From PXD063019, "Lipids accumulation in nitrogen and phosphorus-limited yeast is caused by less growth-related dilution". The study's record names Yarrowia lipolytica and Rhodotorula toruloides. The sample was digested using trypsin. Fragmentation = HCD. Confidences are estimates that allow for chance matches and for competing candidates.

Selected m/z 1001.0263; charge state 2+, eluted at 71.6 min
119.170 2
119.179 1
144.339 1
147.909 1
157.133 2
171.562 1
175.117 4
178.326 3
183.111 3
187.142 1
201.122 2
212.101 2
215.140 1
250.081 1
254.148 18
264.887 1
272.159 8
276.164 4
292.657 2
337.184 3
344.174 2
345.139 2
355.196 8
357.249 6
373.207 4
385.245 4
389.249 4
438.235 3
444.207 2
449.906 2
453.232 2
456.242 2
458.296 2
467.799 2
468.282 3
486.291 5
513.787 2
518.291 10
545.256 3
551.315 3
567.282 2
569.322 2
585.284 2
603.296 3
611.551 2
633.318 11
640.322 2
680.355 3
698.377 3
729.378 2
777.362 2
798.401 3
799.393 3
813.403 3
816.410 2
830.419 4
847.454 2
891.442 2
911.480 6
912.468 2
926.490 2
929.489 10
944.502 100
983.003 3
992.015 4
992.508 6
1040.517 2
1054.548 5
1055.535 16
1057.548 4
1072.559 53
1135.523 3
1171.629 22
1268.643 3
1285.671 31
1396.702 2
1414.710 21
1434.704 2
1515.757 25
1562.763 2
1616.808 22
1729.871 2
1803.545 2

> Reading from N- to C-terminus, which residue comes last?
R, arginine.

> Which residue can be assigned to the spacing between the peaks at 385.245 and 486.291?
Observed difference: 101.046. Matching residue: threonine (T). Residue mass: 101.048.

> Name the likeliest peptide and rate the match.
1. LSALTTENVQPTIDELTR [near certain]

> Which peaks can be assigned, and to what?
* 175.12 = y1
* 183.11 = b2-H2O
* 187.14 = int. LT-CO
* 201.12 = b2
* 215.14 = int. LT
* 254.15 = b3-H2O
* 272.16 = b3
* 276.16 = y2
* 345.14 = int. TEN
* 357.25 = a4
* 373.21 = int. SALT
* 385.25 = b4
* 389.25 = y3
* 444.21 = int. TENV
* 458.30 = a5
* 468.28 = b5-H2O
* 486.29 = b5
* 518.29 = y4
* 569.32 = b6-H2O
* 633.32 = y5
* 698.38 = b7-H2O
* 729.38 = y6-NH3
* 813.40 = b8-NH3
* 830.42 = b8
* 847.45 = y7
* 911.48 = b9-H2O
* 912.47 = b9-NH3
* 926.49 = y8-H2O
* 929.49 = b9
* 944.50 = y8
* 992.02 = precursor-H2O++
* 992.51 = precursor-NH3++
* 1040.52 = b10-NH3
* 1054.55 = y9-H2O
* 1055.54 = y9-NH3
* 1057.55 = b10
* 1072.56 = y9
* 1171.63 = y10
* 1268.64 = y11-NH3
* 1285.67 = y11
* 1396.70 = y12-H2O
* 1414.71 = y12
* 1515.76 = y13
* 1616.81 = y14
* 1729.87 = y15

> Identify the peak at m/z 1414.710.
It is y12 at m/z 1414.710: the last 12 residues (ENVQPTIDELTR), charge 1+.